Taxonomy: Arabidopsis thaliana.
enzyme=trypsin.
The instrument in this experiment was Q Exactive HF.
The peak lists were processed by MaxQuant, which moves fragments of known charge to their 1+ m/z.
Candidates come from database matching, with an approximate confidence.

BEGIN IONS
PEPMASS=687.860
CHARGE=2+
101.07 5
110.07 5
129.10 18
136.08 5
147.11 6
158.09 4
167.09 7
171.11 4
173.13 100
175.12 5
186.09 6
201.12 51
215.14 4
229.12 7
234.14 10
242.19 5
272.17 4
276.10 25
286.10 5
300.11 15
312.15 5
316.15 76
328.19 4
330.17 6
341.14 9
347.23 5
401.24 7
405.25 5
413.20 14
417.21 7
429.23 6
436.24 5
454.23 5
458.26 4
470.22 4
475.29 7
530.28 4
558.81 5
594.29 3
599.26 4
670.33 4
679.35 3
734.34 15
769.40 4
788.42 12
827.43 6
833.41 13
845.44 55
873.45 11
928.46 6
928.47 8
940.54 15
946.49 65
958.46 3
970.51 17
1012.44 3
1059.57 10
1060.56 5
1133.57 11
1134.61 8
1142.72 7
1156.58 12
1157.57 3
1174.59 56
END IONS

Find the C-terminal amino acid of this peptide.
Lysine, K.

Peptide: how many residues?
13 residues long.

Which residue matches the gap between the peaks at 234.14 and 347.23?
Taking the difference yields 113.09, in agreement with leucine or isoleucine (L/I), residue mass 113.08.

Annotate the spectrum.
* 147.11 = y1 +K
* 234.14 = y2 +S
* 347.23 = y3 +I
* 475.29 = y4 +Q
* 788.42 = y7 +TPD
* 845.44 = y8 +G
* 946.49 = y9 +T
* 1059.57 = y10 +L
* 1174.59 = y11 +D
* 201.12 = b2 +TV
* 316.15 = b3 +D
* 429.23 = b4 +L
* 530.28 = b5 +T
* 129.10 = y1-H2O
* 458.26 = y4-NH3
* 827.43 = y8-H2O
* 928.47 = y9-H2O
* 1156.58 = y11-H2O
* 1157.57 = y11-NH3
* 670.33 = b7-H2O
* 173.13 = a2
* 401.24 = a4
* 215.14 = int. LT
* 229.12 = int. DL
* 312.15 = int. DLT-H2O
* 328.19 = int. VDL
* 330.17 = int. DLT
* 341.14 = int. PDQ
* 454.23 = int. PDQI
* 101.07 = imm Q

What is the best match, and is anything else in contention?
1) TVDLTGTPDQISK, secure

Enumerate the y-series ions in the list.
y1, y2, y3, y4, y7, y8, y9, y10 and y11.